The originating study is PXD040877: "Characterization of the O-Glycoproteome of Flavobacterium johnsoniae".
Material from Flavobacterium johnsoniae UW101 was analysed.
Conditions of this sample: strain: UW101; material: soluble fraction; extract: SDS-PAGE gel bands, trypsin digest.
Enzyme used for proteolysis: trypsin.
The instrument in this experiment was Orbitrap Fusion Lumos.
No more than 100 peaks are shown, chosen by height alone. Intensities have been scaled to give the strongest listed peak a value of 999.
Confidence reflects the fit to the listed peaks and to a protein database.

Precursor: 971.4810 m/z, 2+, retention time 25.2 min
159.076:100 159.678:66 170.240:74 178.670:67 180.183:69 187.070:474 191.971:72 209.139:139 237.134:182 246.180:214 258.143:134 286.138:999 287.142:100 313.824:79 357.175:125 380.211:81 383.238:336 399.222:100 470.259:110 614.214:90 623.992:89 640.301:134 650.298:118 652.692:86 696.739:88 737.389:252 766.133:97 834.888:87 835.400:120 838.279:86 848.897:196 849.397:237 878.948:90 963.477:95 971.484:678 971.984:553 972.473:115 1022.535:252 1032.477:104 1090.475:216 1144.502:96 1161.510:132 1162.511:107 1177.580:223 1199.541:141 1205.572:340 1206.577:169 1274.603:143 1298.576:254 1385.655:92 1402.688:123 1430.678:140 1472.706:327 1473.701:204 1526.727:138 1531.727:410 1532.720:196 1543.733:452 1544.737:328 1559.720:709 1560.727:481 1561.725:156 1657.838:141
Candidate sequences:
  GEVIASTFDREPQEHVK, probability 99%
Elemental formula: C84H132N24O29 | Theoretical neutral mass: 1940.9592 Da | Mass error: -6.1 ppm | Explained intensity: 74% | Backbone bonds with an ion: 9 of 16 | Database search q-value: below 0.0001 | Species: Flavobacterium johnsoniae | Observed mass: 1940.947 Da | Residues whose order the peaks leave open: G1-E2, S6-D9, R10-E11, P12-Q13, V16-K17
Marked peaks: y2 +VK at 246.180; y3 +H at 383.238; y6 +PQE at 737.389; y8 +RE at 1022.535; y12 at 1472.706; y13 +A at 1543.733; b2 +GE at 187.070; b3 +V at 286.138; b4 +I at 399.222; b5 +A at 470.259; b11 at 1205.572; b13 +PQ at 1430.678; b14 +E at 1559.720; b15^2 +H at 848.897; y7-NH3 at 849.397; y13-NH3 at 1526.727; a2 at 159.076; a3 at 258.143; a11 at 1177.580; a13 at 1402.688; a14 at 1531.727; parent^2 at 971.484; internal HV-CO at 209.139; internal HV at 237.134; b3 M+1 at 287.142; parent^2 M+1 at 971.984; b11 M+1 at 1206.577; y12 M+1 at 1473.701; a14 M+1 at 1532.720; y13 M+1 at 1544.737; b14 M+1 at 1560.727; b14 M+2 at 1561.725